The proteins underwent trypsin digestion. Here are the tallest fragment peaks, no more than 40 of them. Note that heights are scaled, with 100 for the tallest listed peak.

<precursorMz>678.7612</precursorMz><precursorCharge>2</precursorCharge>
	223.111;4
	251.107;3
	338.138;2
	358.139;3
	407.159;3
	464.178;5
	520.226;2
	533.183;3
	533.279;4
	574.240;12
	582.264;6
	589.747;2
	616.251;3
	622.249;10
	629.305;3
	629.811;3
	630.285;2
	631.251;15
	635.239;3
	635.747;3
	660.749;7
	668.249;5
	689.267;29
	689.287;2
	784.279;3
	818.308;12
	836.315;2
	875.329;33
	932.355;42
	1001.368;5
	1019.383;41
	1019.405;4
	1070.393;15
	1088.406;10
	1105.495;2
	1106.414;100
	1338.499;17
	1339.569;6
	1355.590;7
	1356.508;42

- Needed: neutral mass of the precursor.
  (m/z − 1.00728) × 2 = 1355.508 Da.

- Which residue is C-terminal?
  Arginine, symbol R.

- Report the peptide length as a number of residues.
  It has 12 residues.

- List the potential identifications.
  SYSSGGEDGY[Phospho]VR 99%

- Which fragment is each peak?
  1106.414	y10
1356.508	p
932.355	y8
1019.383	y9
875.329	y7
689.267	y5
818.308	y6
574.240	y4
1088.406	y10-H2O
1001.368	y9-H2O
464.178	b5-H2O
668.249	b7
223.111	a2
635.747	y11^2+ isotope
251.107	b2
635.239	y11^2+
407.159	b4-H2O
338.138	b3

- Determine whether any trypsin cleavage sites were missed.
  None present.

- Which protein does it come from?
  Eukaryotic translation initiation factor 3 subunit I (EIF3I, Q13347), residues 299 to 310.

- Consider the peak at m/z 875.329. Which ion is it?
  The ion y7 gives the peak at m/z 875.329; it corresponds to the last 7 residues (GEDGYVR), charge 1+.

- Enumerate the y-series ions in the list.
  y4, y5, y6, y7, y8, y9, y10 and y11.